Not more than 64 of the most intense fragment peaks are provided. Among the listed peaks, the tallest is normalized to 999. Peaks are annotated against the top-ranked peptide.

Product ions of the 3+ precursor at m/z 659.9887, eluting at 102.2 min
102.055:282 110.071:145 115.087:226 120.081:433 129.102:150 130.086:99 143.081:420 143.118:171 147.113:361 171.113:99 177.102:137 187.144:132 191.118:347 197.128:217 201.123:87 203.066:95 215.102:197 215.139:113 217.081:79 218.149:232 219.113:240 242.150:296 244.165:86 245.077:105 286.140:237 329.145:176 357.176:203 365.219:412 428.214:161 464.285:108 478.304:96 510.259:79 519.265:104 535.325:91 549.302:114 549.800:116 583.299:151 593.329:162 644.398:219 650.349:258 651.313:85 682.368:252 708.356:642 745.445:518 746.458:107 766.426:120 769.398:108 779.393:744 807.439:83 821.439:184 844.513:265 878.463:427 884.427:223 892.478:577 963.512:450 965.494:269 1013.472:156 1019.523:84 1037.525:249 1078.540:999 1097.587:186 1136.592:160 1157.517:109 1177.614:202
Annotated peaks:
* 102.055 = E immonium
* 110.071 = H immonium
* 120.081 = F immonium
* 129.102 = y1-18
* 130.086 = y1-17
* 147.113 = y1
* 177.102 = a2
* 201.123 = y2-17
* 218.149 = y2
* 286.140 = internal GLD
* 365.219 = y3
* 478.304 = y4
* 583.299 = b5
* 593.329 = y5
* 682.368 = b6
* 708.356 = y6
* 769.398 = b7
* 821.439 = y7
* 878.463 = y8
* 884.427 = b8
* 965.494 = y9
* 1013.472 = b9
* 1157.517 = b11
Top hit: GFIHQVSDESGLDDLFAK
Assignment confidence: 99%
Other candidates: none
Calculated mass: 1976.9480 Da; Share of listed intensity explained: 37%; Observed mass: 1976.944 Da; Order taken from the database: G1-Q5
Likely co-fragmented peptide: AAVDALEDAVFAK, charge 2, m/z 660.35; its peaks: b2 143.081, b3 242.150, b4 357.176, b5 428.214, y4 464.285, y5 535.325, y6 650.349, y7 779.393, y8 892.478, y9 963.512, y10 1078.540, y11 1177.614

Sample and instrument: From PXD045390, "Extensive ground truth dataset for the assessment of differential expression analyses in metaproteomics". The protein sample was treated with trypsin for digestion. Spectra were acquired by HCD fragmentation; the instrument was Orbitrap Exploris 480.